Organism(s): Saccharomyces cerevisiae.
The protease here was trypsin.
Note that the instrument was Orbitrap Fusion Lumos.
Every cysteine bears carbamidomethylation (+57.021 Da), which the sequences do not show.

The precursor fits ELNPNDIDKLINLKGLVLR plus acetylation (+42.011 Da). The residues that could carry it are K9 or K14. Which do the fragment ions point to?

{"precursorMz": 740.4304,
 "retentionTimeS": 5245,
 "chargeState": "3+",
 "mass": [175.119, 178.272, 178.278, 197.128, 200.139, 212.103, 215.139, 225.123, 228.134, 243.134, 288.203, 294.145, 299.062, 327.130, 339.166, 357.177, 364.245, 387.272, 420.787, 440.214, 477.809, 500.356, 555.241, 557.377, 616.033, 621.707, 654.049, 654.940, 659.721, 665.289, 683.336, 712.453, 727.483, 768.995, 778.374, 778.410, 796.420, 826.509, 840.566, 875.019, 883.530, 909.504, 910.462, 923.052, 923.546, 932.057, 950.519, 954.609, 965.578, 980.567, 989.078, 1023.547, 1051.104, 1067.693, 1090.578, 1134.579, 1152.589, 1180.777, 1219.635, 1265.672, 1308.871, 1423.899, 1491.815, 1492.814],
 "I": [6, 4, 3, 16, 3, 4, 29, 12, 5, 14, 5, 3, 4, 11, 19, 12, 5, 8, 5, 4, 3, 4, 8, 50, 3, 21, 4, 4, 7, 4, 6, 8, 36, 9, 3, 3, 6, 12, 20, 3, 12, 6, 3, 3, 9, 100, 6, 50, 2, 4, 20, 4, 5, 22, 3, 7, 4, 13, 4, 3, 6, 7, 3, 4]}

Placement on K14 fits y6 at 727.483, y8 at 954.609 and y9 at 1067.693; placement on K9 does not. ELNPNDIDKLINLK(ac)GLVLR, with K14 as the site.

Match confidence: 0.90
Interpreted peaks: y1 175.12; int LN-CO 200.14; int NP 212.10; a2 215.14; b2-H2O 225.12; int LN 228.13; b2 243.13; y2 288.20; int PND 327.13; b3-H2O 339.17; b3 357.18; y6²⁺ 364.25; y3 387.27; y7²⁺ 420.79; int PNDI 440.21; y8²⁺ 477.81; y4 500.36; int PNDID 555.24; y5 557.38; y16³⁺ 621.71; y11²⁺ 654.94; y17³⁺ 659.72; b6-H2O 665.29; int PNDIDK 683.34; y12²⁺ 712.45; y6 727.48; y13²⁺ 769.00; b7-H2O 778.37; y14²⁺ 826.51; y7 840.57; y15-NH3²⁺ 875.02; y15²⁺ 883.53; y16-H2O²⁺ 923.05; y16-NH3²⁺ 923.55; y16²⁺ 932.06; y8 954.61; y17-NH3²⁺ 980.57; y17²⁺ 989.08; y9 1067.69; b10-H2O 1134.58; b10 1152.59; y10 1180.78; b11 1265.67; y11 1308.87; y12 1423.90; b13 1492.81